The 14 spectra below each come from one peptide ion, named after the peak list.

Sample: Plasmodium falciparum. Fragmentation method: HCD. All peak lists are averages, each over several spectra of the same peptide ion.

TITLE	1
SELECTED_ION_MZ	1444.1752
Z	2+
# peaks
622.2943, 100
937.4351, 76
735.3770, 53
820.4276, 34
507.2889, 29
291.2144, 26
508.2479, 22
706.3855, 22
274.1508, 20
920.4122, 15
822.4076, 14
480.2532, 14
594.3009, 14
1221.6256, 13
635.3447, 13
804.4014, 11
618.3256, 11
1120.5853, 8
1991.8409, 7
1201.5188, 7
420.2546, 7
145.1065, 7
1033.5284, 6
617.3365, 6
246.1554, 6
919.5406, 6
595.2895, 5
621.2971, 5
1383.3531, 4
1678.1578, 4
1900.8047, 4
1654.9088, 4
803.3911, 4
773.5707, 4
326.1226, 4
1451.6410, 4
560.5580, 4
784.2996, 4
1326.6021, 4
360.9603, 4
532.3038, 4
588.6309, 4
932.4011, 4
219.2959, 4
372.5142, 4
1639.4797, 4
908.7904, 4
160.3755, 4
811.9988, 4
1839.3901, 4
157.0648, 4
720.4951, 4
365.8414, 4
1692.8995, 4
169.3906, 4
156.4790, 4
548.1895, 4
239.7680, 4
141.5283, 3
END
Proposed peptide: (itraq4)-ESFNISDPSTSQNDTSNVNAQSEK(itraq4) (0.99)
Assigned peaks: {"intact tag": 145.11, "a1": 246.16, "b1": 274.15, "y1": 291.21, "y2": 420.25, "a3": 480.25, "y3": 507.29, "b3": 508.25, "a4": 594.30, "y4-18": 617.34, "y4-17": 618.33, "b4": 622.29, "y4": 635.34, "y5": 706.39, "b5": 735.38, "y6-17": 803.39, "b6-18": 804.40, "y6": 820.43, "b6": 822.41, "b7-17": 920.41, "b7": 937.44, "y8": 1033.53, "y10": 1221.63}

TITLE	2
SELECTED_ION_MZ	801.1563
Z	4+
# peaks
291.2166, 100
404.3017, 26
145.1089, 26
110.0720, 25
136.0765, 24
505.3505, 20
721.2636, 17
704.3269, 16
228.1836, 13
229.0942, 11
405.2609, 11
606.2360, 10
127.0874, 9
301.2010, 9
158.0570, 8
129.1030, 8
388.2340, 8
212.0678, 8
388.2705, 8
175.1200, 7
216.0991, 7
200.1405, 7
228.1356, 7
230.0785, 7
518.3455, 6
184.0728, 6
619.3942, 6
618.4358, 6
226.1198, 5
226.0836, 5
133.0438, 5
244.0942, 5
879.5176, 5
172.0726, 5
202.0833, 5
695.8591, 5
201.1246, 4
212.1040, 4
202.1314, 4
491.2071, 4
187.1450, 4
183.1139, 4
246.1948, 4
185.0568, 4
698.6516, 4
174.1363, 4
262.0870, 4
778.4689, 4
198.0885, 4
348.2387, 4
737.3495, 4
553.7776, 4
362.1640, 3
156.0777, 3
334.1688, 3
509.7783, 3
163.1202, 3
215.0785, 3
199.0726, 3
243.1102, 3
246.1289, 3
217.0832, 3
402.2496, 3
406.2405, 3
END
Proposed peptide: (itraq4)-GC(cam)EDDIK(itraq4)NNNC(cam)DK(itraq4)DVLTC(cam)ITLK(itraq4) (0.99)
Assigned peaks: {"imm. C(cam)": 133.04, "intact tag": 145.11, "a1": 174.14, "b1": 202.13, "int NN": 229.09, "int TC(cam)": 262.09, "y1": 291.22, "a2": 334.17, "b2": 362.16, "int DK(itraq4)": 388.23, "y2": 404.30, "b3": 491.21, "y3": 505.35, "b7^2+": 553.78, "b4": 606.24, "y4": 618.44, "b14^3+": 704.33, "b5": 721.26, "b15^3+": 737.35, "y5": 778.47, "y6": 879.52}

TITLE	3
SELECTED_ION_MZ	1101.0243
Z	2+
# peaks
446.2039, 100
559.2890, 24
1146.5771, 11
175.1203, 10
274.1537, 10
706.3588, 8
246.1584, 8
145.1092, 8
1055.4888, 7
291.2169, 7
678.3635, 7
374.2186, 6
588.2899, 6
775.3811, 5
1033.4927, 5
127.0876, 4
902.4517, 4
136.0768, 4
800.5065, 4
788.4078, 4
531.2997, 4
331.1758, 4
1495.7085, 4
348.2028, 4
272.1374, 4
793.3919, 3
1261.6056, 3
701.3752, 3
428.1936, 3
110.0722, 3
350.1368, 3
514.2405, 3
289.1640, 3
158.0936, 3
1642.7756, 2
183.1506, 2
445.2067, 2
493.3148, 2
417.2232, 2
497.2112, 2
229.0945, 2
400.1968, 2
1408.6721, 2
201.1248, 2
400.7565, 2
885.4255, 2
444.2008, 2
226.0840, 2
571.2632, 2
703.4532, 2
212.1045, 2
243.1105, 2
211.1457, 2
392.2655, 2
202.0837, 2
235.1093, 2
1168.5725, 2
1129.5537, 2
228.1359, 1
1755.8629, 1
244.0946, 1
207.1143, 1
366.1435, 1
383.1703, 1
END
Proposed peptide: (itraq4)-EGDLFSFDLMNSLGNQNR (0.99)
Assigned peaks: {"intact tag": 145.11, "y1-17": 158.09, "y1": 175.12, "int SL": 201.12, "int NS": 202.08, "int FS-28": 207.11, "int FS": 235.11, "int NQ": 243.11, "a1": 246.16, "y2-17": 272.14, "b1": 274.15, "y2": 289.16, "b2": 331.18, "int SFD": 350.14, "y3-17": 400.20, "y3": 417.22, "b3-18": 428.19, "b3": 446.20, "int FSFD": 497.21, "y4-17": 514.24, "a4": 531.30, "b4": 559.29, "y5-17": 571.26, "y5": 588.29, "a5": 678.36, "y6": 701.38, "b5": 706.36, "b6-18": 775.38, "y7": 788.41, "b6": 793.39, "y8-17": 885.43, "y8": 902.45, "y9": 1033.49, "b8": 1055.49, "y10-17": 1129.55, "y10": 1146.58, "b9": 1168.57, "y11": 1261.61, "y12": 1408.67, "y13": 1495.71, "y14": 1642.78, "y15": 1755.86}

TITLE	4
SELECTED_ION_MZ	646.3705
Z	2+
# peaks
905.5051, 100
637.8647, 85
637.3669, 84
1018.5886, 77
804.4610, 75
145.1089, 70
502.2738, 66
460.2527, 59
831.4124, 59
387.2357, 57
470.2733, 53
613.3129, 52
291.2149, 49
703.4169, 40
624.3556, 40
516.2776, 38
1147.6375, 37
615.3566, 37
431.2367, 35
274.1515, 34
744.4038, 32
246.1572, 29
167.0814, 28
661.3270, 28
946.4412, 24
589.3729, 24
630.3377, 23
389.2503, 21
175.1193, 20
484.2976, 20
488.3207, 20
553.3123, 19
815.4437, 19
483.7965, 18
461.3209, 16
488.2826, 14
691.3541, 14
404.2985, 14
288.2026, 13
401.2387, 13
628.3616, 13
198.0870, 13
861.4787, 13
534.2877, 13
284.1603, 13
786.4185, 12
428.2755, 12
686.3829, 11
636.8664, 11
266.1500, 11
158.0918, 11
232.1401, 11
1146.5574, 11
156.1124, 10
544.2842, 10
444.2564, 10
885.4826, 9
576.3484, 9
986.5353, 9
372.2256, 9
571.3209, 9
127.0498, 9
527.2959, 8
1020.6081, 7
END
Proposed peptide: (itraq4)-ELTTNTVTLR (0.99)
Assigned peaks: {"intact tag": 145.11, "y1-17": 158.09, "y1": 175.12, "a1": 246.16, "b1": 274.15, "y2": 288.20, "y3-17": 372.23, "b2": 387.24, "y3": 389.25, "y8-18^2+": 444.26, "b3-18": 470.27, "b3": 488.28, "y4": 488.32, "b4-18": 571.32, "y5": 589.37, "precursor-18^2+": 637.37, "precursor-17^2+": 637.86, "y6-17": 686.38, "y6": 703.42, "b6-18": 786.42, "y7": 804.46, "b7-18": 885.48, "y8": 905.51, "b8-18": 986.54, "y9": 1018.59}

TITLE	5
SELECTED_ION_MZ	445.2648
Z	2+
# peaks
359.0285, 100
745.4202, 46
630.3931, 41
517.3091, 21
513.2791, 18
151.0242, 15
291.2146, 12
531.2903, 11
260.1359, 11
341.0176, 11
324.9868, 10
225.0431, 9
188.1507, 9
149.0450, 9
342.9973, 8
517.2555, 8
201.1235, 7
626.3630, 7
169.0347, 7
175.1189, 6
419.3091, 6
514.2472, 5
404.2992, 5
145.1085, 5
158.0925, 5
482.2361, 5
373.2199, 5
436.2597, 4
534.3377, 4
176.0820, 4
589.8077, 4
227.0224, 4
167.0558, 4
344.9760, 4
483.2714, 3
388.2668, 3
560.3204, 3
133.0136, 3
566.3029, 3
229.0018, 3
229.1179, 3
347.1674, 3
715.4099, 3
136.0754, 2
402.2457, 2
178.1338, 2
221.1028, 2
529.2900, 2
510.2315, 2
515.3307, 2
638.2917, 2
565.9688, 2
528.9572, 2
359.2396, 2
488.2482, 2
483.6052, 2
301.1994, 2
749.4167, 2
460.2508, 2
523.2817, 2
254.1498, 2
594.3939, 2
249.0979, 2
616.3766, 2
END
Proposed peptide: (itraq4)-DLASIAR (0.95)
Assigned peaks: {"intact tag": 145.11, "y1-17": 158.09, "y1": 175.12, "b1": 260.14, "y3": 359.24, "b2": 373.22, "precursor-18^2+": 436.26, "b4-18": 513.28, "y5": 517.31, "b4": 531.29, "b5-18": 626.36, "y6": 630.39, "b6": 715.41}

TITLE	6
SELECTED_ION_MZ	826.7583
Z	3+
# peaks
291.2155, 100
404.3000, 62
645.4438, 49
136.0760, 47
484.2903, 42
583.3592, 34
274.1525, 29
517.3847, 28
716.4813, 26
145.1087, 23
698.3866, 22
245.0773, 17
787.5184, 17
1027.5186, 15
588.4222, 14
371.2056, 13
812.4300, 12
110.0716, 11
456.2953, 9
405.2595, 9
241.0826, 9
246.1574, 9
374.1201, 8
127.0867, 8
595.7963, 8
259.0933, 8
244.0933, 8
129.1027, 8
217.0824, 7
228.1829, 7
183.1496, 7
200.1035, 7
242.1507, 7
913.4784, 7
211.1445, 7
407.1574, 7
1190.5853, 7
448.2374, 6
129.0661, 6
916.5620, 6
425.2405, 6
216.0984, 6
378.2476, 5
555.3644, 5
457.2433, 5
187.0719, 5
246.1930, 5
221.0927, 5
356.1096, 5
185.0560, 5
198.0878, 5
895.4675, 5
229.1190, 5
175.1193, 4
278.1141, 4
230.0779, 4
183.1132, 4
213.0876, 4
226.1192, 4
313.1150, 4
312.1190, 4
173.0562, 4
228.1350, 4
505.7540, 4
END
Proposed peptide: (itraq4)-EPIVDNTNYGADEEAAGALLK(itraq4) (0.99)
Assigned peaks: {"int GA": 129.07, "imm. Y": 136.08, "intact tag": 145.11, "int PI-28": 183.15, "int AD": 187.07, "int NT-18": 198.09, "int AAG": 200.10, "int PI": 211.14, "int NT": 216.10, "int DE-28": 217.08, "int YG": 221.09, "int DN": 230.08, "int EE-18": 241.08, "int GAL": 242.15, "int GAD": 244.09, "int DE": 245.08, "a1": 246.16, "int EE": 259.09, "b1": 274.15, "int NY": 278.11, "y1": 291.22, "int DEE-18": 356.11, "b2": 371.21, "int DEE": 374.12, "y2": 404.30, "int YGAD": 407.16, "int PIVD": 425.24, "a3": 456.30, "b3": 484.29, "y3": 517.38, "a4": 555.36, "b4": 583.36, "y4": 588.42, "y5": 645.44, "b5": 698.39, "y6": 716.48, "y7": 787.52, "b6": 812.43, "b7-18": 895.47, "b7": 913.48, "y8": 916.56, "b8": 1027.52, "b9": 1190.59}

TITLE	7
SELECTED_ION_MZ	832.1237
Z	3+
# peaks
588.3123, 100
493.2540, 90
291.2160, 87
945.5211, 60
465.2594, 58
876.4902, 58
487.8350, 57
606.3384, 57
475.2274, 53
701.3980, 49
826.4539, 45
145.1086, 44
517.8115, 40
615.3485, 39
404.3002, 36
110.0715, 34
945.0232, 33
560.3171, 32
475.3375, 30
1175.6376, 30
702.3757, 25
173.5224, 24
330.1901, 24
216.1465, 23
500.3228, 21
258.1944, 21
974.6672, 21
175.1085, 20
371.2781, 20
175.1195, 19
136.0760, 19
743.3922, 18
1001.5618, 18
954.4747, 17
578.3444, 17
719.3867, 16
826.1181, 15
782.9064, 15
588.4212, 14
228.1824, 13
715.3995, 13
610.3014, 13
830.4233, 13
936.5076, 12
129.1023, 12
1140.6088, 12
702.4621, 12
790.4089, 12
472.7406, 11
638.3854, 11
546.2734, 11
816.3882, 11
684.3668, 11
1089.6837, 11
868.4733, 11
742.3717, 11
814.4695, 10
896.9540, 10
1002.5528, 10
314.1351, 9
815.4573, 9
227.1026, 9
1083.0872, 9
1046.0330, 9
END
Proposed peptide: (itraq4)-ANYLHSNFQWDK(itraq4)NLALK(itraq4) (0.99)
Assigned peaks: {"imm. H": 110.07, "imm. Y": 136.08, "intact tag": 145.11, "b1": 216.15, "y1": 291.22, "b2": 330.19, "y2": 404.30, "a3": 465.26, "b7^2+": 472.74, "y3": 475.34, "y6^2+": 487.84, "b3": 493.25, "b8^2+": 546.27, "a4": 578.34, "y4": 588.42, "b4": 606.34, "b9^2+": 610.30, "y8^2+": 638.39, "int QWDK(itraq4)": 702.38, "y5": 702.46, "a5": 715.40, "b5": 743.39, "precursor-18^3+": 826.12, "precursor-17^3+": 826.45, "b6": 830.42, "y12^2+": 876.49, "b12^2+": 896.95, "y13-17^2+": 936.51, "y13^2+": 945.02, "y13^2+ iso1": 945.52, "y6": 974.67, "y14^2+": 1001.56, "b15^2+": 1046.03, "y15^2+": 1083.09, "y7": 1089.68}

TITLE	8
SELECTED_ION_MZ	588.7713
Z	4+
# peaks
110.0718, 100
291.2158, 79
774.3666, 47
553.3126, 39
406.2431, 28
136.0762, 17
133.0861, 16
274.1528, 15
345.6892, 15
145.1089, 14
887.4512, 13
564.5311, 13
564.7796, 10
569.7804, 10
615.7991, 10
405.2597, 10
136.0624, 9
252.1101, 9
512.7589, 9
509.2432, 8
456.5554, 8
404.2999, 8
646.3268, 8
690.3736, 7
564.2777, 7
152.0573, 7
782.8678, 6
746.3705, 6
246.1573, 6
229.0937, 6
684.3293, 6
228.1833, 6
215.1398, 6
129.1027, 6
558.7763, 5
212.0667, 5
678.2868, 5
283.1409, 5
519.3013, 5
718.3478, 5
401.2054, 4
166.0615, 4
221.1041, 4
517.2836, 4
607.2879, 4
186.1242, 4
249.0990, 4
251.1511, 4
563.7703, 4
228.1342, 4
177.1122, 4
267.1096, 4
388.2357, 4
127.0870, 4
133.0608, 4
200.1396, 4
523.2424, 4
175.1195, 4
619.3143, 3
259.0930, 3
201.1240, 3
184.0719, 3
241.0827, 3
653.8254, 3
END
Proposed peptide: (itraq4)-ELEEEIHNVS(ph)EEHFDK(itraq4) (0.99)
Assigned peaks: {"imm. H": 110.07, "intact tag": 145.11, "int EE-18": 241.08, "a1": 246.16, "int EH-18": 249.10, "int IH": 251.15, "int HN": 252.11, "int EE": 259.09, "int EH": 267.11, "b1": 274.15, "y1": 291.22, "y4^2+": 345.69, "y2-18": 388.24, "y5-18^2+": 401.21, "y2": 406.24, "y7-98^2+": 509.24, "b7^2+": 512.76, "y3": 553.31, "y8-98^2+": 558.78, "precursor-98^4+": 564.28, "precursor-98^4+ iso1": 564.53, "precursor-98^4+ iso2": 564.78, "b8^2+": 569.78, "y9-98^2+": 615.80, "b9^2+": 619.31, "b10-98^2+": 653.83, "y10-98^2+": 684.33, "y4": 690.37, "b11-98^2+": 718.35, "a5": 746.37, "b5": 774.37, "b12-98^2+": 782.87, "b6": 887.45}

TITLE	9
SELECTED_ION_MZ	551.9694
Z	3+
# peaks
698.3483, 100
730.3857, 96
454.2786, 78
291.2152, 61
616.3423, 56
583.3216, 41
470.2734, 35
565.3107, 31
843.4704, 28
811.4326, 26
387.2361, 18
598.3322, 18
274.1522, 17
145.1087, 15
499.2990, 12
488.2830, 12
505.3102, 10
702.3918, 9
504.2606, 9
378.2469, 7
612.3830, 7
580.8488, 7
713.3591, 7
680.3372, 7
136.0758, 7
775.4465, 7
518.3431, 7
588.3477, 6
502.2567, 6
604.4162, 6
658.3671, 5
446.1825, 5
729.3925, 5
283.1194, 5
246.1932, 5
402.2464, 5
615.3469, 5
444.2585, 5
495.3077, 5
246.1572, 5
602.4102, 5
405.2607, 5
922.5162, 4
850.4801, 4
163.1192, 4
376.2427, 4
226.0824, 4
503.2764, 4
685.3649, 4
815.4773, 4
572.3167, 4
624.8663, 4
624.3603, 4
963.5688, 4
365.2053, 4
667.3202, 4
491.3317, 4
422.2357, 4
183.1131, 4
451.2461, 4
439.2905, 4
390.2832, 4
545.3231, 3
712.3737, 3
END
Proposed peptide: (itraq4)-EITQNLIDEYK(itraq4) (0.99)
Assigned peaks: {"imm. Y": 136.08, "intact tag": 145.11, "a1": 246.16, "b1": 274.15, "y1": 291.22, "b2": 387.24, "y2": 454.28, "b3-18": 470.27, "b3": 488.28, "y3-18": 565.31, "y3": 583.32, "a4": 588.35, "b4-18": 598.33, "b4": 616.34, "y4-18": 680.34, "y4": 698.35, "a5": 702.39, "b5-18": 712.37, "b5-17": 713.36, "b5": 730.39, "y5": 811.43, "a6": 815.48, "b6": 843.47}

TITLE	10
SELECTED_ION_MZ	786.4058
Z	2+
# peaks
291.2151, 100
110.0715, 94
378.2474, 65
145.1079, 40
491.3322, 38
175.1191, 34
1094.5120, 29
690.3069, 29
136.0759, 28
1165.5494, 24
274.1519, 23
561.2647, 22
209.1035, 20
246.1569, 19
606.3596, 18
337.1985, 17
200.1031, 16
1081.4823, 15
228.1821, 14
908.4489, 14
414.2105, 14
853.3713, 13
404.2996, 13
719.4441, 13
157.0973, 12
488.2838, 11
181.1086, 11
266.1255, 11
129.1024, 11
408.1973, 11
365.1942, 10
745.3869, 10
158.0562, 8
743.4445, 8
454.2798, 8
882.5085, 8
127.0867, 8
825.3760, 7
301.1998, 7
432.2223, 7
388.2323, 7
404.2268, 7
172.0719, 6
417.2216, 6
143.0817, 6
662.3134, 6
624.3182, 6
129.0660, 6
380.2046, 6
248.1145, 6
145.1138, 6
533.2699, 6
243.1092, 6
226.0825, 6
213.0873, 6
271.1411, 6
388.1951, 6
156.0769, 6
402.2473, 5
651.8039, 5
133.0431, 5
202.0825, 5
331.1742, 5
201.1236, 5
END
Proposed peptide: (itraq4)-EGTEEYLDISK(itraq4) (0.99)
Assigned peaks: {"imm. Y": 136.08, "intact tag": 145.11, "int IS": 201.12, "a1": 246.16, "b1": 274.15, "y1": 291.22, "b2": 331.17, "y2": 378.25, "a3": 404.23, "b3-18": 414.21, "b3": 432.22, "y3": 491.33, "a4": 533.27, "b4": 561.26, "y4": 606.36, "a5": 662.31, "b5": 690.31, "y5": 719.44, "a6": 825.38, "b6": 853.37, "y6": 882.51, "b8": 1081.48}

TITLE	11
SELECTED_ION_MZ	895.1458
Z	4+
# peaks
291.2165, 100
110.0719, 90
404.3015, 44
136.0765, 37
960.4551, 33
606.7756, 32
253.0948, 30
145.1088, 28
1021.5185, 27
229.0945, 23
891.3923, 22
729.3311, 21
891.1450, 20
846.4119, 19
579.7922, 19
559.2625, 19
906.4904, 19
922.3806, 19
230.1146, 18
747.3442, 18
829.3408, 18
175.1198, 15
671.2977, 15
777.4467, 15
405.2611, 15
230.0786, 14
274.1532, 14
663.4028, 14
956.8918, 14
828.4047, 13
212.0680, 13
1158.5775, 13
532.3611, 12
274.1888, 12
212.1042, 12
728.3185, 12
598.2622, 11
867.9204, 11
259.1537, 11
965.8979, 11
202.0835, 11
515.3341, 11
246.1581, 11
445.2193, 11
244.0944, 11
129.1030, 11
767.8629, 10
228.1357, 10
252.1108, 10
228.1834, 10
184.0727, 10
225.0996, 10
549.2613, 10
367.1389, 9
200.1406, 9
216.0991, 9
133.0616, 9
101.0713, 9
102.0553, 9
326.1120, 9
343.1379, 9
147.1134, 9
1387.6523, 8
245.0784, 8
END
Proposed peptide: (itraq4)-EGNNTSVNHDENSDADSLFNDHDENMQLK(itraq4) (0.99)
Assigned peaks: {"imm. Q": 101.07, "imm. E": 102.06, "imm. H": 110.07, "intact tag": 145.11, "int NS-18": 184.07, "int NS": 202.08, "int NT": 216.10, "int HD-28": 225.10, "int NN": 229.09, "int ND": 230.08, "int EN": 244.09, "int DE": 245.08, "a1": 246.16, "int NH": 252.11, "int HD": 253.09, "b1": 274.15, "y1-17": 274.19, "y1": 291.22, "int NHD": 367.14, "y2": 404.30, "b3": 445.22, "y3-17": 515.33, "y3": 532.36, "b9^2+": 549.26, "b4": 559.26, "y8^2+": 579.79, "b10-17^2+": 598.26, "b10^2+": 606.78, "y4": 663.40, "b11^2+": 671.30, "b12^2+": 728.32, "b6-18": 729.33, "b6": 747.34, "y11^2+": 767.86, "y5": 777.45, "b7-18": 828.40, "b7": 846.41, "y13^2+": 867.92, "y6": 906.49, "b16^2+": 922.38, "b17-18^2+": 956.89, "b8": 960.46, "b17^2+": 965.90, "y7": 1021.52, "y8": 1158.58, "y10": 1387.65}

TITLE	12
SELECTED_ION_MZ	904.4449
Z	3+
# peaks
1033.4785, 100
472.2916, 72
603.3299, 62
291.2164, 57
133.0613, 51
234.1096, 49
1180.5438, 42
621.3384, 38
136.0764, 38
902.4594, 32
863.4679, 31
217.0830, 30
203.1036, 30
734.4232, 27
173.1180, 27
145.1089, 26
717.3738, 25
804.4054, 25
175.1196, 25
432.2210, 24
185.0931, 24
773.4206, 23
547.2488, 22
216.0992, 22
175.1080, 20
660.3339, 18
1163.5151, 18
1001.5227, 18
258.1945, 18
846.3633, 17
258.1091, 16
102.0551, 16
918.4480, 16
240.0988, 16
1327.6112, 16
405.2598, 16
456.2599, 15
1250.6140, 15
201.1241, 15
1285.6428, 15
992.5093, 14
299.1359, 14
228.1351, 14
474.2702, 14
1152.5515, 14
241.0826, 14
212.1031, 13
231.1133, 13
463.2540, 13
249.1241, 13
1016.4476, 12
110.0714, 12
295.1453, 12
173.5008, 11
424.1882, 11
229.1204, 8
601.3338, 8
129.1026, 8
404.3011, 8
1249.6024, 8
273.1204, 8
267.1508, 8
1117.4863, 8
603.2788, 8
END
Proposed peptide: (itraq4)-DLTFIEEQEINSM(ox)VELIDQER (0.99)
Assigned peaks: {"imm. E": 102.06, "intact tag": 145.11, "y1": 175.12, "y3": 432.22, "b3-18": 456.26, "b3": 474.27, "y4": 547.25, "b4-18": 603.33, "b4": 621.34, "y5": 660.33, "b5": 734.42, "y6": 773.42, "b6": 863.47, "y7": 902.46, "b7": 992.51, "y8": 1001.52, "b9": 1249.60, "y11-64": 1285.64}

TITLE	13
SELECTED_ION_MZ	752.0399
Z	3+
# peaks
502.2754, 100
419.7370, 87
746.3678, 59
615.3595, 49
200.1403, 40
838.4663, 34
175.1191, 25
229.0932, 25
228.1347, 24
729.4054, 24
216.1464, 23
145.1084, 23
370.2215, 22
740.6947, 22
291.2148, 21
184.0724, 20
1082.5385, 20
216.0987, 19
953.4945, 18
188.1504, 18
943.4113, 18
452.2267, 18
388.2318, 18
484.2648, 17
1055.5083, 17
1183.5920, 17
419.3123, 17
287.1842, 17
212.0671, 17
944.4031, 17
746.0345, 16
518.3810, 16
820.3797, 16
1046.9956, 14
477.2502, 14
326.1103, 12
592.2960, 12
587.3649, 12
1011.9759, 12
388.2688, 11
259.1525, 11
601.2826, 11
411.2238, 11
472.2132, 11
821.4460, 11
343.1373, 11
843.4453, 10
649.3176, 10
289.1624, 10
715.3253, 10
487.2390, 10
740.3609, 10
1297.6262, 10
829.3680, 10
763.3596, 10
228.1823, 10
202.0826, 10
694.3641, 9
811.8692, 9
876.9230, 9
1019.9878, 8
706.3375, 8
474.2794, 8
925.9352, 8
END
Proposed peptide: (itraq4)-AATNINNNNTEDNK(itraq4)YNR (0.99)
Assigned peaks: {"intact tag": 145.11, "y1": 175.12, "a1": 188.15, "int NI-28": 200.14, "int TN": 216.10, "b1": 216.15, "int NI": 228.13, "int NN": 229.09, "b2": 287.18, "y2": 289.16, "int NNN": 343.14, "b3-18": 370.22, "b3": 388.23, "y5-17^2+": 411.22, "y5^2+": 419.74, "y3": 452.23, "a4": 474.28, "y6^2+": 477.25, "b4-18": 484.26, "b4": 502.28, "a5": 587.36, "y8^2+": 592.30, "b5": 615.36, "y9^2+": 649.32, "y10^2+": 706.34, "b6": 729.41, "precursor-18^3+": 746.03, "precursor-17^3+": 746.37, "y11^2+": 763.36, "y12-17^2+": 811.87, "y12^2+": 820.38, "y5-17": 821.45, "y5": 838.47, "b7": 843.45, "y13^2+": 876.92, "y6": 953.49, "y16^2+": 1019.99, "y7": 1082.54, "y8": 1183.59, "y9": 1297.63}

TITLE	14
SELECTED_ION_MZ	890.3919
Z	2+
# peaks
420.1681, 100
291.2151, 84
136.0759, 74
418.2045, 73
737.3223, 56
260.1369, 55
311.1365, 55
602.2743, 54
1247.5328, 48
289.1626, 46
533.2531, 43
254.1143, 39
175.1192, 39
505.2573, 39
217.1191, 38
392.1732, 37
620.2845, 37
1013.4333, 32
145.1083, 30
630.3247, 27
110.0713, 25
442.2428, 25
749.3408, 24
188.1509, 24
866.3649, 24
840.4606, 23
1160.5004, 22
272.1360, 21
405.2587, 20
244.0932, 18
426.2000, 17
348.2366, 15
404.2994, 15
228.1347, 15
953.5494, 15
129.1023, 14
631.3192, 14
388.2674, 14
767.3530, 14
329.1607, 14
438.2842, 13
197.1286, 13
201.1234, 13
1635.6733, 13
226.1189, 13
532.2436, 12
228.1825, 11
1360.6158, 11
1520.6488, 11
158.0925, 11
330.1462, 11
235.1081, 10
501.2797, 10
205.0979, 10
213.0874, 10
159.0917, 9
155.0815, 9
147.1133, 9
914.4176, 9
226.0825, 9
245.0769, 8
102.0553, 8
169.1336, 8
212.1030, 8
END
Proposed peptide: (itraq4)-DC(cam)ISFFEGFDENR (0.99)
Assigned peaks: {"imm. E": 102.06, "intact tag": 145.11, "y1-17": 158.09, "y1": 175.12, "int IS": 201.12, "int GF": 205.10, "int EN-18": 226.08, "int SF": 235.11, "int EN": 244.09, "int DE": 245.08, "b1": 260.14, "y2-17": 272.14, "y2": 289.16, "a2": 392.17, "y3": 418.20, "b2": 420.17, "a3": 505.26, "b3": 533.25, "b4-18": 602.27, "b4": 620.28, "y6": 737.32, "b5-18": 749.34, "b5": 767.35, "y7": 866.36, "b6": 914.42, "y8": 1013.43, "y9": 1160.50, "y11": 1360.62, "y12": 1520.65}